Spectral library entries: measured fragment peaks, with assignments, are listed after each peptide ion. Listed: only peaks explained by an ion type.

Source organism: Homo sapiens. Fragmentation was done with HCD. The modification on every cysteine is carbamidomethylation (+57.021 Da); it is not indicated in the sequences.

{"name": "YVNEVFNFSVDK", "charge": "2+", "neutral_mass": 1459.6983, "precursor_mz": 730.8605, "peak_mz": [120.082, 129.103, 130.087, 136.076, 147.114, 216.099, 226.083, 235.145, 244.094, 262.120, 262.142, 263.140, 325.152, 343.163, 361.213, 377.184, 442.231, 448.243, 478.232, 488.215, 489.199, 506.227, 577.302, 588.271, 595.312, 605.296, 692.329, 709.355, 752.367, 856.424, 955.494, 1084.541, 1198.580, 1297.655], "RelativeIntensity": [3, 4, 3, 59, 5, 5, 9, 100, 26, 1, 11, 32, 6, 22, 6, 16, 2, 17, 4, 1, 6, 23, 7, 3, 11, 6, 1, 20, 5, 83, 45, 17, 62, 3], "ann": ["immonium F", "y1-H2O", "y1-NH3", "immonium Y", "y1", "NE-CO internal", "NE-H2O internal", "a2", "NE internal", "FN internal", "y2", "b2", "VNE-H2O internal", "VNE internal", "y3", "b3", "VNEV internal", "y4", "a4", "b4-H2O", "b4-NH3", "b4", "y5-H2O", "b5-NH3", "y5", "b5", "y6-NH3", "y6", "b6", "y7", "y8", "y9", "y10", "y11"]}
Reliability: 99%

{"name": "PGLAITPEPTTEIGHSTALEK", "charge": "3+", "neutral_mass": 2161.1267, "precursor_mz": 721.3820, "peak_mz": [102.055, 110.071, 129.102, 130.086, 147.112, 155.081, 240.170, 258.145, 268.165, 276.155, 311.207, 328.150, 339.202, 424.291, 429.197, 452.286, 535.324, 553.334, 648.359, 692.358, 785.417, 805.407, 842.436, 855.929, 955.521, 1383.715], "RelativeIntensity": [9, 10, 100, 12, 22, 47, 9, 9, 46, 9, 17, 8, 58, 11, 10, 15, 9, 9, 8, 55, 7, 30, 21, 28, 10, 18], "ann": ["immonium E", "immonium H", "y1-H2O", "y1-NH3", "y1", "b2", "a3", "y2-H2O", "b3", "y2", "a4", "TPE internal", "b4", "a5", "EPTT internal", "b5", "b6-H2O", "b6", "y6", "y13²⁺", "y7", "y15²⁺", "y8", "y16²⁺", "y9", "y13"]}
Reliability: 99%